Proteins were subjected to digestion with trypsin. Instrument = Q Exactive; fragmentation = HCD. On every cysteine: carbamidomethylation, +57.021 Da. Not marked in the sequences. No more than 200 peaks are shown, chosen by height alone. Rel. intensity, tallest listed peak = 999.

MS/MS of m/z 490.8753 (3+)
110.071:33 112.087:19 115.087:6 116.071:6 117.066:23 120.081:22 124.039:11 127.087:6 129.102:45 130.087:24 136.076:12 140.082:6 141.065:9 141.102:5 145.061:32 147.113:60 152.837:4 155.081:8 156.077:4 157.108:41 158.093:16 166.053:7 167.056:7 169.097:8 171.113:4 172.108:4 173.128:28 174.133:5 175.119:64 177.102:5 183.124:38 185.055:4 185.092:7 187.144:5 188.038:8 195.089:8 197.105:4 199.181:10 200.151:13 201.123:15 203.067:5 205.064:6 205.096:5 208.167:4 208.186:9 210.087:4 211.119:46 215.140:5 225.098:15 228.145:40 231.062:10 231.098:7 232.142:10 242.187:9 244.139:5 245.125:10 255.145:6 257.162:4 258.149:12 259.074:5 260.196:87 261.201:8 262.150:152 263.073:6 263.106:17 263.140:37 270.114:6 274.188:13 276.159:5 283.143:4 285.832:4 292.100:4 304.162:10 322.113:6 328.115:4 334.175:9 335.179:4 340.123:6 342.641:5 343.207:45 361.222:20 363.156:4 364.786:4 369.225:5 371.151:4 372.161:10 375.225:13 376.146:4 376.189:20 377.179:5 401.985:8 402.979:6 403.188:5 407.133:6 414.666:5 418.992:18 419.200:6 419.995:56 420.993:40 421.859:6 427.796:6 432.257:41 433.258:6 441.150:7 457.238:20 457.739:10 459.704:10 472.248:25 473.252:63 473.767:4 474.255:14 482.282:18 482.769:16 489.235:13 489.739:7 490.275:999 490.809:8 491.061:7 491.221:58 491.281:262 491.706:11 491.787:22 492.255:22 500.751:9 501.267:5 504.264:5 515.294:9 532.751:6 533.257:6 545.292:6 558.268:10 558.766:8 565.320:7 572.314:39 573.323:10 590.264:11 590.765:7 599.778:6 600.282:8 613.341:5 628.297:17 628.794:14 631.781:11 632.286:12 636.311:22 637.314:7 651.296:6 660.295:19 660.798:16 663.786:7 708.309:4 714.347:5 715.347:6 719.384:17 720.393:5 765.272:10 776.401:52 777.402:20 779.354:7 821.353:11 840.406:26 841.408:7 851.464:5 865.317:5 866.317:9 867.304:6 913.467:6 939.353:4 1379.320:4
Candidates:
1) SGM[+15.9949]DSHGFGM[+15.9949]ASVR	99%
Modified residues: oxidation on M3 and oxidation on M10
Monoisotopic mass: 1469.6027 Da
Bond coverage: 10 of 13
Order not shown by the fragments: S1-G2, G7-F8, G9-M10
What each peak is:
imm. H: 110.071
imm. R-NH3: 112.087
a2: 117.066
imm. F: 120.081
b2: 145.061
y1-H2O: 157.108
y1-NH3: 158.093
y3-H2O++: 172.108
y1: 175.119
y2-NH3: 257.162
y2: 274.188
b3: 292.100
internal DSH-H2O: 322.113
internal DSH: 340.123
y3-H2O: 343.207
y3: 361.222
y4: 432.257
y4 M+1: 433.258
y9-CH4SO++: 457.238
y9-CH4SO++ M+1: 457.739
y9++: 489.235
y9++ M+1: 489.739
y10-CH4SO++: 500.751
y5-CH4SO: 515.294
y10++: 532.751
y10++ M+1: 533.257
y11-CH4SO++: 558.268
y11-CH4SO++ M+1: 558.766
y6-CH4SO: 572.314
y6-CH4SO M+1: 573.323
y11++: 590.264
y11++ M+1: 590.765
y12-CH4SO++: 631.781
y12-CH4SO++ M+1: 632.286
y6: 636.311
y6 M+1: 637.314
y12++: 663.786
y7-CH4SO: 719.384
y7-CH4SO M+1: 720.393
y8-CH4SO: 776.401
y8-CH4SO M+1: 777.402
y8: 840.406
y8 M+1: 841.408
y9-CH4SO: 913.467